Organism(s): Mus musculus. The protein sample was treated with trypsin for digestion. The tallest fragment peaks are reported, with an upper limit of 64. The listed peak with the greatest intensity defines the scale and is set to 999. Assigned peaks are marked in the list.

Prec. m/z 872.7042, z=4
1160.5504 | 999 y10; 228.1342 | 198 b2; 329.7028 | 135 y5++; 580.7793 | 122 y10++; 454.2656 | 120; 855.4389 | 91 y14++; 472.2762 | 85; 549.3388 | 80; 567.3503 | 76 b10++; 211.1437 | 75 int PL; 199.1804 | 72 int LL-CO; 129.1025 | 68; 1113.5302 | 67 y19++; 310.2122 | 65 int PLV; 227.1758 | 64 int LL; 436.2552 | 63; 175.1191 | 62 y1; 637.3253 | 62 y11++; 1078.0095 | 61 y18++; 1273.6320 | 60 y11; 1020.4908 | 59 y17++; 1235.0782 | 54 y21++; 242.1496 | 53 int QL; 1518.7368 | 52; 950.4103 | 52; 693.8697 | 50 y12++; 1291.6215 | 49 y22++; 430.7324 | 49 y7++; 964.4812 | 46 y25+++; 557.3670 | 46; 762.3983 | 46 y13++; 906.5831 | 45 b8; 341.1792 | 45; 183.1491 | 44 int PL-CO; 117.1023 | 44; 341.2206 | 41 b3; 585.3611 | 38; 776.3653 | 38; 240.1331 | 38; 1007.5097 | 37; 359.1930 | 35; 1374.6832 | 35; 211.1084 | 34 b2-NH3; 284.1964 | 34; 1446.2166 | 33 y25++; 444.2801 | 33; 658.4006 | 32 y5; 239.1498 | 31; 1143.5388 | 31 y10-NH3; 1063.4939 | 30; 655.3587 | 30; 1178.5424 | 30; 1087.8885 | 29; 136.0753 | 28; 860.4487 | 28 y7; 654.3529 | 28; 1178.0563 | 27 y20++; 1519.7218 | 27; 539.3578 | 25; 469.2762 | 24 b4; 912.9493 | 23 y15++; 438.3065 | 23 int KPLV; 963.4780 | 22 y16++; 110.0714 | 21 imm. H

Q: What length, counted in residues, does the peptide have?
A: Number of residues: 30.

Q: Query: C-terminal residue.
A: R (arginine).

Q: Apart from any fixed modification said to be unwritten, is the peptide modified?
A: No, nothing to report.

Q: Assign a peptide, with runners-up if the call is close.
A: {"VQLQKPLVLNEADNTDWHLLQGDSDVRVER": "99%"}

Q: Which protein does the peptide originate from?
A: Kunitz-type protease inhibitor 1 (Spint1, Q9R097), residues 167 to 196.

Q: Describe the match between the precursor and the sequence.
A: Taking 872.7037 as the calculated m/z, the error equals +0.6 ppm.

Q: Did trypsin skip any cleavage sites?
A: 1 found, after R27.